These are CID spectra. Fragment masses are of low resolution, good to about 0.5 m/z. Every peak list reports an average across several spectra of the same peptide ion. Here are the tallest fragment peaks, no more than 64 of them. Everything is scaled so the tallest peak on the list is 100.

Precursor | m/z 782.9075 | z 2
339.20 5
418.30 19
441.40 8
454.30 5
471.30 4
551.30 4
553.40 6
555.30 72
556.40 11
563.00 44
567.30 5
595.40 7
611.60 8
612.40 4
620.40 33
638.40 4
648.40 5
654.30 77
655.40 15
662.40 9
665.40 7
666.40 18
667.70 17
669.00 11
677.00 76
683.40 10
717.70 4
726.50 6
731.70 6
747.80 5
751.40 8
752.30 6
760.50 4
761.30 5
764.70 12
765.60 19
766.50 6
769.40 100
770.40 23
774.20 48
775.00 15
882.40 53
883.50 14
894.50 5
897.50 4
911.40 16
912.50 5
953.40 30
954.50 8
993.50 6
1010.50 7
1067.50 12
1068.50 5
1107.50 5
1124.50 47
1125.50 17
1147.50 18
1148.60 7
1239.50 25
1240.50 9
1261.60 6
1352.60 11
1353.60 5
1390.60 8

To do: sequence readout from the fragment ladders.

Precursor m/z 782.9075 at 2+ works out to 1563.800 Da neutral mass.

y ions, from the C-terminus, starting at water plus a proton (19.018):
y 418.30: +399.28 = a gap that this step does not resolve
y 555.30: +137.00 = H
y 654.30: +99.00 = V
y 769.40: +115.10 = D
y 882.40: +113.00 = L/I
y 953.40: +71.00 = A
y 1067.50: +114.10 = N
y 1124.50: +57.00 = G
y 1239.50: +115.00 = D
y 1352.60: +113.10 = L/I
Interval from the last y ion to the full peptide (MH+): 212.21 = maybe D + P, or L/I + V; order not shown

b ladder, starting at 1.007 for a proton, read from the N-terminus:
b 683.40: +682.39 = a gap that this step does not resolve
b 911.40: +228.00 = maybe D + L/I, or E + V, or M + P, or N + N; order not shown
b 1010.50: +99.10 = V
b 1147.50: +137.00 = H
b 1261.60: +114.10 = N
b 1390.60: +129.00 = E
Mass difference, last b ion to MH+ minus H2O: 156.20 = R

Result: <212.21>LDGNALDVHNER, incomplete where a mass is shown. L = Leu or Ile.

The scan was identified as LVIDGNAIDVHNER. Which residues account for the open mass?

LV weighs 212.152, for the gap of 212.21.
Whole peptide: calculated 1563.801 Da, measured 1563.800.

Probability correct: 99%
Marked peaks:
mz,ion
769.40,y6
654.30,y5
677.00,y12++
555.30,y4
882.40,y7
774.20,parent-H2O++
1124.50,y10
563.00,y10++
620.40,y11++
953.40,y8
1239.50,y11
770.40,y6 isotope
418.30,y3
666.40,b7-NH3
1147.50,b11
1125.50,y10 isotope
911.40,b9
655.40,y5 isotope
883.50,y7 isotope
1067.50,y9
1352.60,y12
556.40,y4 isotope
683.40,b7
1240.50,y11 isotope
954.50,y8 isotope
441.40,b4 or y7++
1390.60,b13
751.40,y6-H2O
595.40,b6-NH3
1148.60,b11 isotope
1010.50,b10
665.40,b7-H2O
726.50,y13++
1261.60,b12
993.50,b10-NH3
912.50,b9 isotope
894.50,b9-NH3
1353.60,y12 isotope
1068.50,y9 isotope
1107.50,y10-NH3